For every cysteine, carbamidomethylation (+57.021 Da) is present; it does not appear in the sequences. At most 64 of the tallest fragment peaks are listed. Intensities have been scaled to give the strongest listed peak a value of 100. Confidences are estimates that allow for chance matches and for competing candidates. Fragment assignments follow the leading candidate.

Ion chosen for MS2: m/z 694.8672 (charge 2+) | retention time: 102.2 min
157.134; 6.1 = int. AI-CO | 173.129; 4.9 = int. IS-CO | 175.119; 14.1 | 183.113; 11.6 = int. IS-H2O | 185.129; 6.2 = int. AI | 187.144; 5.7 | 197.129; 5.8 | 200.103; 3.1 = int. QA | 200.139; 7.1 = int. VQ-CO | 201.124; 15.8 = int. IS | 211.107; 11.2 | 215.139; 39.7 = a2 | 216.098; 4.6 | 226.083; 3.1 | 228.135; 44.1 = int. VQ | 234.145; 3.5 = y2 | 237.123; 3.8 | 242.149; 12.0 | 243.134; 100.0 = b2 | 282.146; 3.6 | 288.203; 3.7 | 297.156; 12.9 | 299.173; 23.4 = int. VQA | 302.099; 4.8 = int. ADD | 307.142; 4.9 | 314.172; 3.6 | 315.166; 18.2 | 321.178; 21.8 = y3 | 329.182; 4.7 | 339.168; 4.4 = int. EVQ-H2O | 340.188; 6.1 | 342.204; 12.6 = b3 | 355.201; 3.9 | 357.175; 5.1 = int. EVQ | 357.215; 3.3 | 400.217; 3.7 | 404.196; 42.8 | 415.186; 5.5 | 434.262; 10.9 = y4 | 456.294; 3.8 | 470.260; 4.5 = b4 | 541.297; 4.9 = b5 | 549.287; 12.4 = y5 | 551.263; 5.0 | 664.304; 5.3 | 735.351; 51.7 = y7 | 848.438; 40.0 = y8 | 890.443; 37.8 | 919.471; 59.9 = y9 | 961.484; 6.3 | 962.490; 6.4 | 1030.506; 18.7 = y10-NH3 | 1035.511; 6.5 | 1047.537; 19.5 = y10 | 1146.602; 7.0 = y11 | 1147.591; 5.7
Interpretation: LEVQAIADDISSK
Match probability: 0.99
Mods: none
Monoisotopic mass: 1387.7195 Da
Precursor mass error: +0.3 ppm
Share of listed intensity explained: 68%
Bonds covered: 9 of 12
Observed mass: 1387.720 Da

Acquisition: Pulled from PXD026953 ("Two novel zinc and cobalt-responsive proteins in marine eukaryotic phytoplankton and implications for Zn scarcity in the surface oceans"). Digest: trypsin. Analysis was carried out on Q Exactive.